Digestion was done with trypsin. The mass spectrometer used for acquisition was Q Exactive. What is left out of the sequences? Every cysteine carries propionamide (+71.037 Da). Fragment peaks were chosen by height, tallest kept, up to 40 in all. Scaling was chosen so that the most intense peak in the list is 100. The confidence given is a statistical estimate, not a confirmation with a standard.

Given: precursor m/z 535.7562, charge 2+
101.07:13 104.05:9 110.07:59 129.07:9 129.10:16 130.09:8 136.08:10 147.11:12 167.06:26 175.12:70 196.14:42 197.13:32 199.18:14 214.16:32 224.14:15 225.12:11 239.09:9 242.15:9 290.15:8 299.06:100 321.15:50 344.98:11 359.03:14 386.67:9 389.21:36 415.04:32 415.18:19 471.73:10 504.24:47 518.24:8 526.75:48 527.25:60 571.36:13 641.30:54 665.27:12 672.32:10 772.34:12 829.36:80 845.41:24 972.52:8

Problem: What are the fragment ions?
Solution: y1 +R = 175.12 | y2 +D = 290.15 | y3 +V = 389.21 | y4 +D = 504.24 | y5 +H = 641.30 | y5++ = 321.15 | y6 +M = 772.34 | y6++ = 386.67 | y7 +G = 829.36 | y7++ = 415.18 | y8++ +L = 471.73 | b2 +QL = 242.15 | b2-H2O = 224.14 | b2-NH3 = 225.12 | b6-NH3 = 665.27 | a1 = 101.07 | a2 = 214.16 | parent-H2O++ = 526.75 | parent-NH3++ = 527.25 | M immonium = 104.05 | H immonium = 110.07

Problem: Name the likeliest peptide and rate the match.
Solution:
* QLGMHDVDR 99%

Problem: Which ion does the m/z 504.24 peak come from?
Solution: At m/z 504.24: y4, corresponding to the last 4 residues (DVDR), charge 1+.

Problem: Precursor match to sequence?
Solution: m/z calculated: 535.7560. Resulting error: +0.3 ppm.

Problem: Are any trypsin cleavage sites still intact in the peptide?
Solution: None present.

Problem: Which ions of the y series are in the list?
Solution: y1, y2, y3, y4, y5, y6, y7 and y8.